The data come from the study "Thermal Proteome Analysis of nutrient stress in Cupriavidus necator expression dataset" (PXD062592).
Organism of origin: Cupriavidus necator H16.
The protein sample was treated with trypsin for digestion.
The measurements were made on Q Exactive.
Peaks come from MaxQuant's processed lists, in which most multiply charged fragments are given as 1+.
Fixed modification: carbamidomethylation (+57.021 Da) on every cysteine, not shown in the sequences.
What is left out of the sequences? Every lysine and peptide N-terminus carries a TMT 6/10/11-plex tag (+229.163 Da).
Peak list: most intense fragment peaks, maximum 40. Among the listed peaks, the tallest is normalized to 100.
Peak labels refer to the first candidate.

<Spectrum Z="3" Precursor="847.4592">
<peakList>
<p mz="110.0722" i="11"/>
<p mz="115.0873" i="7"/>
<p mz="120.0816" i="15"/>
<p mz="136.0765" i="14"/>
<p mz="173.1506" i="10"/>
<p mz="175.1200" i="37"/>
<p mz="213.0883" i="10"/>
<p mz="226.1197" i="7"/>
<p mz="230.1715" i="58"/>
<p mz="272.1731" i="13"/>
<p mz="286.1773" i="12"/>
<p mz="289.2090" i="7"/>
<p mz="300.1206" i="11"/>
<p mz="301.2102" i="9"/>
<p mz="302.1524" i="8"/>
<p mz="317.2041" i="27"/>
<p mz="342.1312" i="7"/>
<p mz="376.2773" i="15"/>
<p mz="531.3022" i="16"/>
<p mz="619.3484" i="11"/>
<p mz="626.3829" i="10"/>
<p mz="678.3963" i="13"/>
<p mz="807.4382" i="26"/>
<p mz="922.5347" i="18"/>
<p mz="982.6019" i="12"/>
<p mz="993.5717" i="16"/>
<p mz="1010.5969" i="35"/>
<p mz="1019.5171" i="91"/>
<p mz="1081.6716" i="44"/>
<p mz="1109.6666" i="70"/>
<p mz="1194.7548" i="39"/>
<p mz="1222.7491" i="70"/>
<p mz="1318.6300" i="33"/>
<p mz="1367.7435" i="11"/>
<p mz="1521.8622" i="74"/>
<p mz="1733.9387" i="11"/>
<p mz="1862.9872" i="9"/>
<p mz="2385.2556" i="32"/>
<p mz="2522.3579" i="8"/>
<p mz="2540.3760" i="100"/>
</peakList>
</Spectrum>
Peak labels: 175.1200 y1 +R, 678.3963 y6, 807.4382 y7 +E, 1019.5171 y9 +PD, 1318.6300 y12 +PSD, 301.2102 b1 +A, 1010.5969 b8, 1109.6666 b9 +V, 1222.7491 b10 +I, 1521.8622 b13 +PSD, 1733.9387 b15 +PD, 1862.9872 b16 +E, 626.3829 b4-NH3, 922.5347 b7-NH3, 993.5717 b8-NH3, 982.6019 a8, 1081.6716 a9, 1194.7548 a10, 2540.3760 parent, 213.0883 DP internal, 226.1197 PQ internal, 286.1773 TAL internal, 300.1206 PSD internal, 342.1312 PDE internal, 120.0816 imm. F, 230.1715 whole tag
Candidates, best first:
1) AVSRPQAAVIPSDPDEAFTALR: 90%
Formula: C109[13C]4H183N30[15N]O35; Theoretical neutral mass: 2539.3597 Da; Error: -1.6 ppm; Intensity explained: 81%; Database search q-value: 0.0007; Source protein: Lytic transglycosylase domain-containing protein (H16_A0250, Q0KF19); Species: Cupriavidus necator; Neutral mass: 2539.356 Da; Stretches of unproven order: V2-A8, P11-D13, P14-D15, A17-L21